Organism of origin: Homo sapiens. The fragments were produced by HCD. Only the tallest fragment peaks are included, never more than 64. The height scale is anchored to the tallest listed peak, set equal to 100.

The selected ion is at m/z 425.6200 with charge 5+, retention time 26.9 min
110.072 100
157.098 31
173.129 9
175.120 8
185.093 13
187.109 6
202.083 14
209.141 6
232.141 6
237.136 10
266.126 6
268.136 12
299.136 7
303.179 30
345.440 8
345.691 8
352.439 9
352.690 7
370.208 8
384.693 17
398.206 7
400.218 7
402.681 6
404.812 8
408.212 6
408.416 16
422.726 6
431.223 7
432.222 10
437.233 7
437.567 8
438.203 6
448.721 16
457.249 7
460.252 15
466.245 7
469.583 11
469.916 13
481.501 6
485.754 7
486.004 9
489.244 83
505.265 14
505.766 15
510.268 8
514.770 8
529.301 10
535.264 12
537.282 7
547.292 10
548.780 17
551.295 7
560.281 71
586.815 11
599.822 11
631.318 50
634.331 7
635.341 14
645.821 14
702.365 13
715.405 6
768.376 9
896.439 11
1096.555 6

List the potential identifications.
1) SPSNVHVIGHSLGAHAAGEAGR (0.99)

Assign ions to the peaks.
immonium H 110.072
a2 157.098
y1 175.120
b2 185.093
int. SN 202.083
int. VH-CO 209.141
y2 232.141
int. VH 237.136
int. GAH 266.126
int. PSN 299.136
y3 303.179
y8^2+ 384.693
int. PSNV 398.206
y4 432.222
b9-H2O^2+ 437.233
y10^2+ 448.721
y5 489.244
y11^2+ 505.265
b10-H2O^2+ 505.766
b10^2+ 514.770
int. PSNVH 535.264
y17^3+ 547.292
y12^2+ 548.780
y6 560.281
y7 631.318
b13-H2O^2+ 634.331
y14^2+ 645.821
y15^2+ 702.365
y8 768.376
y10 896.439
y12 1096.555